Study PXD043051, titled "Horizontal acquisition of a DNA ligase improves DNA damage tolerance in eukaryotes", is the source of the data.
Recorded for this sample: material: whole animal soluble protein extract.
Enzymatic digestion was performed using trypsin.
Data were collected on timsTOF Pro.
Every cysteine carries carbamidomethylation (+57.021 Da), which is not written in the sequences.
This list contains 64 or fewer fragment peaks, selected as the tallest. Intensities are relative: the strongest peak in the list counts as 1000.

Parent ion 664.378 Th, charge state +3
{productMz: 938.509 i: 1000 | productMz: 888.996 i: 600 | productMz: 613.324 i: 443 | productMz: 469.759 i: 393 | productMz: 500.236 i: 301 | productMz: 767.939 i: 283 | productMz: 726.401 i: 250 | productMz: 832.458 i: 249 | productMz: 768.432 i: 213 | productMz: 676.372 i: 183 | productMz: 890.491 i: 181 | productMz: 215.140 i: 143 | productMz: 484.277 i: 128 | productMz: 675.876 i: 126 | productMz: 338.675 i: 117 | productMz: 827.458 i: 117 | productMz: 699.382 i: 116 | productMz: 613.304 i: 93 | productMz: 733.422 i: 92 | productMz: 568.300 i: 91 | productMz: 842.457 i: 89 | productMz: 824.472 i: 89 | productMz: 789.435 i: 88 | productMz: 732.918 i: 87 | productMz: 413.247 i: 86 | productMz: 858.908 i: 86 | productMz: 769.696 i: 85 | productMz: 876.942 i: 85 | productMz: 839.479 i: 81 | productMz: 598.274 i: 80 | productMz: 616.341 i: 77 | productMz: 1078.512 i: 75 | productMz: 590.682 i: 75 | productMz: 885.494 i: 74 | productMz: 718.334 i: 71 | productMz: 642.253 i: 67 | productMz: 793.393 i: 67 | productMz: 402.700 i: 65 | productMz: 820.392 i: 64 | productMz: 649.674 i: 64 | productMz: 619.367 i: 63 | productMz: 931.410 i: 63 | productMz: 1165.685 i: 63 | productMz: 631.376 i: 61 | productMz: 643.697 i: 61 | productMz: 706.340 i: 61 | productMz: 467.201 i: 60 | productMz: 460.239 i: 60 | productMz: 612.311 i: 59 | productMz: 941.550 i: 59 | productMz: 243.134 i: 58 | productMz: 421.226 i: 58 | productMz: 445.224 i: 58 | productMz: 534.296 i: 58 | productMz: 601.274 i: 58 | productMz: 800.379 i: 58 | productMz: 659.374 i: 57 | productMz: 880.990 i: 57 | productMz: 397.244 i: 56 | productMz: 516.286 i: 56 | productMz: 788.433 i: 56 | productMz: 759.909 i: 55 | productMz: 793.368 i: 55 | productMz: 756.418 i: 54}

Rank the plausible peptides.
#1 TLLEALDAILPPQRPTDK [confident, 99%]

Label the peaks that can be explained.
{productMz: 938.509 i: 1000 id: y8 | productMz: 888.996 i: 600 id: y16^2 | productMz: 613.324 i: 443 id: unknown | productMz: 469.759 i: 393 id: y8^2 | productMz: 500.236 i: 301 id: unknown | productMz: 767.939 i: 283 id: y14^2 | productMz: 726.401 i: 250 id: y6-H2O | productMz: 832.458 i: 249 id: y15^2 | productMz: 768.432 i: 213 id: unknown | productMz: 676.372 i: 183 id: y12^2 isotope | productMz: 890.491 i: 181 id: unknown | productMz: 215.140 i: 143 id: b2 | productMz: 484.277 i: 128 id: unknown | productMz: 675.876 i: 126 id: y12^2 | productMz: 338.675 i: 117 id: unknown | productMz: 827.458 i: 117 id: b8 | productMz: 699.382 i: 116 id: unknown | productMz: 613.304 i: 93 id: unknown | productMz: 733.422 i: 92 id: unknown | productMz: 568.300 i: 91 id: unknown | productMz: 842.457 i: 89 id: unknown | productMz: 824.472 i: 89 id: unknown | productMz: 789.435 i: 88 id: unknown | productMz: 732.918 i: 87 id: unknown | productMz: 413.247 i: 86 id: unknown | productMz: 858.908 i: 86 id: unknown | productMz: 769.696 i: 85 id: unknown | productMz: 876.942 i: 85 id: unknown | productMz: 839.479 i: 81 id: unknown | productMz: 598.274 i: 80 id: unknown | productMz: 616.341 i: 77 id: y5 | productMz: 1078.512 i: 75 id: unknown | productMz: 590.682 i: 75 id: unknown | productMz: 885.494 i: 74 id: unknown | productMz: 718.334 i: 71 id: unknown | productMz: 642.253 i: 67 id: unknown | productMz: 793.393 i: 67 id: unknown | productMz: 402.700 i: 65 id: unknown | productMz: 820.392 i: 64 id: unknown | productMz: 649.674 i: 64 id: unknown | productMz: 619.367 i: 63 id: unknown | productMz: 931.410 i: 63 id: unknown | productMz: 1165.685 i: 63 id: unknown | productMz: 631.376 i: 61 id: unknown | productMz: 643.697 i: 61 id: unknown | productMz: 706.340 i: 61 id: unknown | productMz: 467.201 i: 60 id: unknown | productMz: 460.239 i: 60 id: y4 | productMz: 612.311 i: 59 id: unknown | productMz: 941.550 i: 59 id: unknown | productMz: 243.134 i: 58 id: internal-LE | productMz: 421.226 i: 58 id: y7^2 | productMz: 445.224 i: 58 id: unknown | productMz: 534.296 i: 58 id: unknown | productMz: 601.274 i: 58 id: unknown | productMz: 800.379 i: 58 id: unknown | productMz: 659.374 i: 57 id: unknown | productMz: 880.990 i: 57 id: unknown | productMz: 397.244 i: 56 id: unknown | productMz: 516.286 i: 56 id: unknown | productMz: 788.433 i: 56 id: unknown | productMz: 759.909 i: 55 id: unknown | productMz: 793.368 i: 55 id: unknown | productMz: 756.418 i: 54 id: b7}

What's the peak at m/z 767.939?
Ion: y14^2. m/z: 767.939. Corresponds to the last 14 residues (ALDAILPPQRPTDK), charge 2+.